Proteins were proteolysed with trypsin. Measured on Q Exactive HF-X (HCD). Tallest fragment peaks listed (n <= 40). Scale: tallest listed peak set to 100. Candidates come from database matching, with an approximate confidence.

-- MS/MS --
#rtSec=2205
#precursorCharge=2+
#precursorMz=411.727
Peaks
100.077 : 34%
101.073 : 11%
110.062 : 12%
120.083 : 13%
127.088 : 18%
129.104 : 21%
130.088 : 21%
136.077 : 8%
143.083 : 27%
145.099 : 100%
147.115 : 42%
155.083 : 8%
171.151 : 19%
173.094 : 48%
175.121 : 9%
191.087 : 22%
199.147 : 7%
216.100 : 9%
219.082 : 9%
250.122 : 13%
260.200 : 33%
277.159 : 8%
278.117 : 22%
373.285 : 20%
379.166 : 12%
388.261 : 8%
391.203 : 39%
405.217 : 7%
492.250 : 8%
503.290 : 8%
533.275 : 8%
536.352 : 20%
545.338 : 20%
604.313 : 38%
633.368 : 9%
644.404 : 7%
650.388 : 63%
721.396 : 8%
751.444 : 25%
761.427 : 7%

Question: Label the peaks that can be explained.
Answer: 147.115 [y1 +K], 388.261 [y3 +LQ], 503.290 [y4 +D], 721.396 [y6 +AF], 173.094 [b2 +TA], 129.104 [y1-H2O], 130.088 [y1-NH3], 155.083 [b2-H2O], 145.099 [a2], 101.073 [imm Q], 120.083 [imm F]

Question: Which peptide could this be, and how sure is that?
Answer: TAFDLQK
Certainty: 95%

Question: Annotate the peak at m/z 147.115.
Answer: The signal at m/z 147.115 corresponds to y1, namely the last residue (K), charge 1+.

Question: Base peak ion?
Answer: m/z 145.099 = a2; the first 2 residues (TA), charge 1+, minus CO.

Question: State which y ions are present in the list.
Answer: y1, y3, y4 and y6.

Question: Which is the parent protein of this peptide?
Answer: DNA gyrase subunit A (gyrA, A0AB35FYR5, Leuconostoc gelidum), residues 366 to 372; the same sequence is also encoded elsewhere (other genes: 1).